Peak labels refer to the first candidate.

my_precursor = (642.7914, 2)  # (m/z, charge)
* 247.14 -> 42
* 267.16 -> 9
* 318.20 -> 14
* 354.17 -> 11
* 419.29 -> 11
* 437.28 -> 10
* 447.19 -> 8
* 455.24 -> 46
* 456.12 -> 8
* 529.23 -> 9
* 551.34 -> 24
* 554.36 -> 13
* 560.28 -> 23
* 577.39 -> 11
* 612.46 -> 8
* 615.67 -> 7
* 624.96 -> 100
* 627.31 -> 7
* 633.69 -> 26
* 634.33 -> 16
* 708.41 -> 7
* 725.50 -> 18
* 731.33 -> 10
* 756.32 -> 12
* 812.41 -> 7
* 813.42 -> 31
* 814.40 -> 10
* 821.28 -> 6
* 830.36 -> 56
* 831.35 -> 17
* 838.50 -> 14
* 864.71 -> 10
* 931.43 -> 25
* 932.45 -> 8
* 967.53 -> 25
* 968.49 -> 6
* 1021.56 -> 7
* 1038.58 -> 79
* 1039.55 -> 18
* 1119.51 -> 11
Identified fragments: y2 (267.16), y3 (354.17), y4 (455.24), y5 (554.36), y7 (756.32), b4 (529.23), b6 (731.33), b7 (830.36), b8 (931.43), b10 (1119.51), y4-18 (437.28), b5-17 (627.31), b7-18 (812.41), b7-17 (813.42), prec-18(2+) (633.69), y4 isotope (456.12), b7-17 isotope (814.40), b7 isotope (831.35), b8 isotope (932.45)
Proposed sequence: LDNWDSVTSTF
Confidence: 99%
Competing matches: -
Modified residues: none
Chemical formula: C57H81N13O21
Mass error: +1.0 ppm
Bond coverage: 6 of 10
From protein: Apolipoprotein A-I (APOA1, P02647)
Residues: 71-81

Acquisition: The sample was sourced from Homo sapiens. Recorded for this sample: method: Orbitrap Fusion Lumos, chymotrypsin digest, CID. The digesting enzyme was chymotrypsin. How were the ions fragmented? By CID. Fragment tolerance: 0.5 m/z.